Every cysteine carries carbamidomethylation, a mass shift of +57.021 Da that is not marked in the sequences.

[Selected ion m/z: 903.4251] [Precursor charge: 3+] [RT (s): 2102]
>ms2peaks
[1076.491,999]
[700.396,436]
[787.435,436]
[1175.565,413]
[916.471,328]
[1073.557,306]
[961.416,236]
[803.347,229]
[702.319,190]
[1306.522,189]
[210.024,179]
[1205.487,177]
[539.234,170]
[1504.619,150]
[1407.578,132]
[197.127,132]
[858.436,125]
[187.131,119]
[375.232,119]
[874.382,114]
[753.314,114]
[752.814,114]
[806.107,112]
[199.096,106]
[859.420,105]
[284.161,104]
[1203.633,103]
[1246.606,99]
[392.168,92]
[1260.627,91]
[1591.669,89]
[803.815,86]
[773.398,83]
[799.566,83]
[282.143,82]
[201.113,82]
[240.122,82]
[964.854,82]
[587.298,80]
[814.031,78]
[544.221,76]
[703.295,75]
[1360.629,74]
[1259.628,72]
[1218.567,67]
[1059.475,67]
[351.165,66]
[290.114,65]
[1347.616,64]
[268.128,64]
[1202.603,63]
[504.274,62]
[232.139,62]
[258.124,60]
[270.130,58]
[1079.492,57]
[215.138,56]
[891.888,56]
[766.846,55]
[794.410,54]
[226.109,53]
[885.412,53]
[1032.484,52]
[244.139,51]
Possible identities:
* SVKEDTLSTGAEENAVCESPVETVR as its M+1 isotope | fair, 75%
* SVKEDTLSTGAEEN(+0.98)AVCESPVETVR | speculative, 15%
The 1 Da shift has two readings: isotope or deamidation.
Protein match: Breast carcinoma-amplified sequence 1 homolog (Bcas1, Q80YN3)
Protein positions: 425-449
Species: Mus musculus
Measured neutral mass: 2707.253 Da (M+1 peak)
Peaks accounted for under the best match:
284.161	int SPV
375.232	y3
504.274	y4
700.396	y6
766.846	b15^2
773.398	b7
787.435	y7
916.471	y8
1059.475	y9-NH3
1076.491	y9
1175.565	y10
1218.567	b12
1246.606	y11
1347.616	b13
1360.629	y12

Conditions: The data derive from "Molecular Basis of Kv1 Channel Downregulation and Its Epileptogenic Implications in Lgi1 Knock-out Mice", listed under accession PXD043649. The sample derives from Mus musculus. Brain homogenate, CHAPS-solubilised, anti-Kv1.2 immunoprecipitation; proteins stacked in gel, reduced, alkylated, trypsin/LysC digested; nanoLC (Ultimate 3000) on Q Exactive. The sample: extract: anti-Kv1.2 immunoprecipitate (CHAPS-solubilised). Digestion: trypsin. Spectra were acquired on Q Exactive.